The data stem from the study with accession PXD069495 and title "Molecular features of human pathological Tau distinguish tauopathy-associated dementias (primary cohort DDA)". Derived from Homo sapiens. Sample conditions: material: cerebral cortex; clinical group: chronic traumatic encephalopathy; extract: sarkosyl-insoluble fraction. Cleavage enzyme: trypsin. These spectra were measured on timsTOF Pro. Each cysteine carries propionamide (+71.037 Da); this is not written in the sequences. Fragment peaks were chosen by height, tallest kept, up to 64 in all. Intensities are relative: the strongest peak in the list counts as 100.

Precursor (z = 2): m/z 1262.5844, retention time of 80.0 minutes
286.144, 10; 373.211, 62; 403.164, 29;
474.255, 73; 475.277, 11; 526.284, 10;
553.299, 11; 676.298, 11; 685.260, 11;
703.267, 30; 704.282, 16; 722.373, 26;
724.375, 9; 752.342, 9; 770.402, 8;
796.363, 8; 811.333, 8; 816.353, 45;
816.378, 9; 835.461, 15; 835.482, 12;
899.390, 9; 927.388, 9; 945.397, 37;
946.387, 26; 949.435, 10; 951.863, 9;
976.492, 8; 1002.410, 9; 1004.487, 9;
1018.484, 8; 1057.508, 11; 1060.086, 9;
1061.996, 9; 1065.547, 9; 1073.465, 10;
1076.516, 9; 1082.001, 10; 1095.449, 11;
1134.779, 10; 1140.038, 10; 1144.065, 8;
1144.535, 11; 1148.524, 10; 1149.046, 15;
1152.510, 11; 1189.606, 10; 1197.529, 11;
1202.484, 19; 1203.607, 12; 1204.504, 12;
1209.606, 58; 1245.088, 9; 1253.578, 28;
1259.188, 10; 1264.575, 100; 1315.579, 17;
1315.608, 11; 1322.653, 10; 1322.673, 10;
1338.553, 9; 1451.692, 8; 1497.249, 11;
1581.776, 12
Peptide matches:
1. DLCDGQLEGAEIGSTEITFTPEK (confidence 0.99)
Cleavages seen: 14 of 22
Species: Homo sapiens
Assignments:
286.144, 10 none; 373.211, 62 y3; 403.164, 29 b3;
474.255, 73 y4; 475.277, 11 none; 526.284, 10 none;
553.299, 11 none; 676.298, 11 none; 685.260, 11 b6-18;
703.267, 30 b6; 704.282, 16 none; 722.373, 26 y6;
724.375, 9 none; 752.342, 9 none; 770.402, 8 none;
796.363, 8 none; 811.333, 8 none; 816.353, 45 b7;
816.378, 9 none; 835.461, 15 y7; 835.482, 12 none;
899.390, 9 none; 927.388, 9 b8-18; 945.397, 37 b8;
946.387, 26 none; 949.435, 10 none; 951.863, 9 none;
976.492, 8 none; 1002.410, 9 b9; 1004.487, 9 none;
1018.484, 8 none; 1057.508, 11 none; 1060.086, 9 none;
1061.996, 9 none; 1065.547, 9 y9; 1073.465, 10 b10;
1076.516, 9 none; 1082.001, 10 none; 1095.449, 11 none;
1134.779, 10 none; 1140.038, 10 y21-17^2; 1144.065, 8 none;
1144.535, 11 none; 1148.524, 10 y21^2; 1149.046, 15 none;
1152.510, 11 none; 1189.606, 10 none; 1197.529, 11 none;
1202.484, 19 b11; 1203.607, 12 none; 1204.504, 12 none;
1209.606, 58 y11; 1245.088, 9 none; 1253.578, 28 p-18^2;
1259.188, 10 none; 1264.575, 100 none; 1315.579, 17 b12;
1315.608, 11 none; 1322.653, 10 none; 1322.673, 10 y12;
1338.553, 9 none; 1451.692, 8 none; 1497.249, 11 none;
1581.776, 12 none